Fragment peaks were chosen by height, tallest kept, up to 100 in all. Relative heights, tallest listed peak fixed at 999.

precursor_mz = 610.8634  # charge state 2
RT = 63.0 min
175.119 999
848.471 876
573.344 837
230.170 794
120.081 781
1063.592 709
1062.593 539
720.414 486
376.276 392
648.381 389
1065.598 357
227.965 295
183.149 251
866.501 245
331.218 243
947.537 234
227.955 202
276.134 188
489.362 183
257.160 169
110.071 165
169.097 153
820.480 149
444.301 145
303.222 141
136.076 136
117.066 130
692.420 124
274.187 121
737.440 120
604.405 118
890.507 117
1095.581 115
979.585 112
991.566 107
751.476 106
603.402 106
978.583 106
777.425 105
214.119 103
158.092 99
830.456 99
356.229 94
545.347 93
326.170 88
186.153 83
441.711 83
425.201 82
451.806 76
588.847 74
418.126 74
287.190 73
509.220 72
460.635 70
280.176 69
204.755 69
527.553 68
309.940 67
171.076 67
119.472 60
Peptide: [+229.1629]-TLEFQVVR
How sure: 99%
Mods: a TMT 6/10/11-plex tag on the N-terminus | Chemical formula: C53[13C]4H94N13[15N]O15 | Precursor mass error: -0.4 ppm | Intensity explained: 55% | Bonds covered: 7 of 7 | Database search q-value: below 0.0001 | Protein: Phenylalanine--tRNA ligase beta subunit (beta-PheRS, Q9VCA5) | Residues: 442-449 | Measured neutral mass: 1219.712 Da | Residues whose order the peaks leave open: none
Annotation: y1 175.12, y2 274.19, y5 648.38, y6 777.43, y7 890.51, b1 331.22, b2 444.30, b3 573.34, b4 720.41, b5 848.47, b6 947.54, y1-NH3 158.09, y2-NH3 257.16, y3-NH3 356.23, b5-H2O 830.46, a1 303.22, a3 545.35, a4 692.42, a5 820.48, internal-FQ 276.13, imm(F) 120.08, tag ion 230.17

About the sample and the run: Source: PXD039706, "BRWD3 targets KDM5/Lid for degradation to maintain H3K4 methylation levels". Species: Drosophila melanogaster. Sample details: material: embryos; time: 18-24 h after egg laying; extract: anti-HA immunoprecipitation; mixed conditions: BRWD3-HA IP and Oregon-R control IP, 3 replicates each. Digest: trypsin. Instrument used: Orbitrap Fusion. Fragmentation used: HCD.